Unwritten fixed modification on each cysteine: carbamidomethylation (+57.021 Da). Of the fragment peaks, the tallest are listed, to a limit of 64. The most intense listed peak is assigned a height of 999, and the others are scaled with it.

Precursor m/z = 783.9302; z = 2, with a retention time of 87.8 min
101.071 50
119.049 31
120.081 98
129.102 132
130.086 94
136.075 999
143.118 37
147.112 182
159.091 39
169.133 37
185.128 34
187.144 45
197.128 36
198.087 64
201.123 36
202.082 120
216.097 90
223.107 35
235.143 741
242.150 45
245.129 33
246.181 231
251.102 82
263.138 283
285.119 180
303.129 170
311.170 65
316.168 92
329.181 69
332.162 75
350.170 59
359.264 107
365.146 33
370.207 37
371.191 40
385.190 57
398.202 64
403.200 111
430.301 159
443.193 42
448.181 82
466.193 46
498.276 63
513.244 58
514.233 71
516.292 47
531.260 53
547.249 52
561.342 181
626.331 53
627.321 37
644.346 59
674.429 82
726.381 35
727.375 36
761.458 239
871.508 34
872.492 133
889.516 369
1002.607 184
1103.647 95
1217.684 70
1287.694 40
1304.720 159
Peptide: VYSNTIQSIMAIVK (0.99)
Formula: C70H119N17O21S | Theoretical neutral mass: 1565.8487 Da | Precursor mass error: -1.8 ppm | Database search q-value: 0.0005 | Protein match: Guanine nucleotide-binding protein G(i) subunit alpha-2 (GNAI2, P04899) | Protein positions: 73-86 | Neutral mass: 1565.846 Da | Peptide ends: one end was not made by the enzyme | Order not fixed by the main ion series: V1-Y2
Fragment assignments:
m/z 101.071: imm. Q
m/z 129.102: y1-H2O
m/z 130.086: y1-NH3
m/z 136.075: imm. Y
m/z 147.112: y1
m/z 185.128: int. AI
m/z 198.087: int. NT-H2O
m/z 201.123: int. SI
m/z 202.082: int. SN
m/z 216.097: int. NT
m/z 223.107: int. YS-CO
m/z 235.143: a2
m/z 242.150: int. IQ
m/z 245.129: b2-H2O
m/z 246.181: y2
m/z 251.102: int. YS
m/z 263.138: b2
m/z 285.119: int. SNT-H2O
m/z 303.129: int. SNT
m/z 311.170: int. NTI-H2O
m/z 316.168: int. IMA
m/z 329.181: int. NTI
m/z 332.162: b3-H2O
m/z 350.170: b3
m/z 359.264: y3
m/z 365.146: int. YSN
m/z 403.200: int. SIMA
m/z 430.301: y4
m/z 466.193: int. YSNT
m/z 547.249: b5-H2O
m/z 561.342: y5
m/z 644.346: y12-NH3²⁺
m/z 674.429: y6
m/z 761.458: y7
m/z 871.508: y8-H2O
m/z 872.492: y8-NH3
m/z 889.516: y8
m/z 1002.607: y9
m/z 1103.647: y10
m/z 1217.684: y11
m/z 1287.694: y12-NH3
m/z 1304.720: y12

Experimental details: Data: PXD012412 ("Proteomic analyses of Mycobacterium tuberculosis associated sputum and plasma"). Species in the dataset: Mycobacterium tuberculosis and Homo sapiens. Experimental condition: extract: FASP tryptic digest. Protein cleavage by trypsin. Instrument and fragmentation method: Q Exactive, HCD.